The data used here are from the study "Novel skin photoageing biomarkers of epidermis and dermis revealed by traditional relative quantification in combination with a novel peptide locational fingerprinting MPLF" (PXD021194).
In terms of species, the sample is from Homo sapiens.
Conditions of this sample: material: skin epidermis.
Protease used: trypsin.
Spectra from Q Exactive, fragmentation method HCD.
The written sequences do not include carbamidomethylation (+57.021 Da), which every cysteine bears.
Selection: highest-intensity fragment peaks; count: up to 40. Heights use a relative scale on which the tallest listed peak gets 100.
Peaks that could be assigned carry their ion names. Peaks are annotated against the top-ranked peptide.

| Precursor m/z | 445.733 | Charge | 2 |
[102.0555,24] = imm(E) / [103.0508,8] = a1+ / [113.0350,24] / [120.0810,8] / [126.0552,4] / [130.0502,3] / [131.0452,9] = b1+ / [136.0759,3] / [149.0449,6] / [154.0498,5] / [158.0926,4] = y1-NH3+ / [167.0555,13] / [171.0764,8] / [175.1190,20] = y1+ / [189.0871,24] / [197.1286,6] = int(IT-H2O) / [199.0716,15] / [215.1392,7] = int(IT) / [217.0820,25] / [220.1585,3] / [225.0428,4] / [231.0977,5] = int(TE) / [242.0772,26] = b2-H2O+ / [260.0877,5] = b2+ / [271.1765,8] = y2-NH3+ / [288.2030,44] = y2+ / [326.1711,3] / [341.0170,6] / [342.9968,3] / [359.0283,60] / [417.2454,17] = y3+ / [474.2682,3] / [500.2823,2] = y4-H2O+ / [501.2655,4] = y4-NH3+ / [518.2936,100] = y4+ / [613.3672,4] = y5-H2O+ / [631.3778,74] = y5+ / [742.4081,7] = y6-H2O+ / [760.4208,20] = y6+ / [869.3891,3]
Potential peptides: {"(+43.01)-SEITELR": "90%"}
Molecular formula: C36H63N11O15
Matched intensity: 64%
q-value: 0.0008
Order not fixed by the main ion series: none